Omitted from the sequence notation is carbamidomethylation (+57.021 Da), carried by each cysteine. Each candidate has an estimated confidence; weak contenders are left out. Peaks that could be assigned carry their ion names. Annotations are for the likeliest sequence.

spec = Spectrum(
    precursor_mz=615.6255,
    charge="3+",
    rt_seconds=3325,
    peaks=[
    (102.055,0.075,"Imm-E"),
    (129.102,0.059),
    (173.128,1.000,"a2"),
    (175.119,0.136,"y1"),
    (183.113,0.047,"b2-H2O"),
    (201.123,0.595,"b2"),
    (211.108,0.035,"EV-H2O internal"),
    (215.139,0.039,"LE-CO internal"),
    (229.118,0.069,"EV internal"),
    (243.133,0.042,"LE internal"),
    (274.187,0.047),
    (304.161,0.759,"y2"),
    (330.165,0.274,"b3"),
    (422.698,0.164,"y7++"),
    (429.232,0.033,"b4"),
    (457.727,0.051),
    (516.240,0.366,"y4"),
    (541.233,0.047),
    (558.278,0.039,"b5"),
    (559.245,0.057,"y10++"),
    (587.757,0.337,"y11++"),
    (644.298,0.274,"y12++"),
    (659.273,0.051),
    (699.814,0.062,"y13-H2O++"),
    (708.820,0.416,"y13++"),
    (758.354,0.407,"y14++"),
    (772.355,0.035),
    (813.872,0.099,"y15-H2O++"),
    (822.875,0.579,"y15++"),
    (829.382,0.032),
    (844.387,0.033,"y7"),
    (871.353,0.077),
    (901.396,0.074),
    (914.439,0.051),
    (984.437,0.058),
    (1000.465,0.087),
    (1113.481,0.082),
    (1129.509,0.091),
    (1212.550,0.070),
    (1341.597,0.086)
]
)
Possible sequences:
* SLEVEIGSADGRDPDER (0.99)
Mods: none
Chemical formula: C74H121N23O32
Monoisotopic mass: 1843.8548 Da
Mass error: -0.1 ppm
Explained intensity: 86%
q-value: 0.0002
Measured neutral mass: 1843.855 Da
Order taken from the database: S1-L2, S8-D10, G11-D13, P14-D15

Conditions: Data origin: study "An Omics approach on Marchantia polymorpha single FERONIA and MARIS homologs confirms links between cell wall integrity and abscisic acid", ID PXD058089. The specimen is from Marchantia polymorpha. Conditions of this sample: run type: fraction series; material: thallus with rhizoids; pooled conditions: Tak-1, Tak-2, Mpfer-1, Mpmri-1; extract: strong cation exchange fractionation; fraction: SCX fraction 6. The digesting enzyme was trypsin. Acquired on Q Exactive Plus with HCD.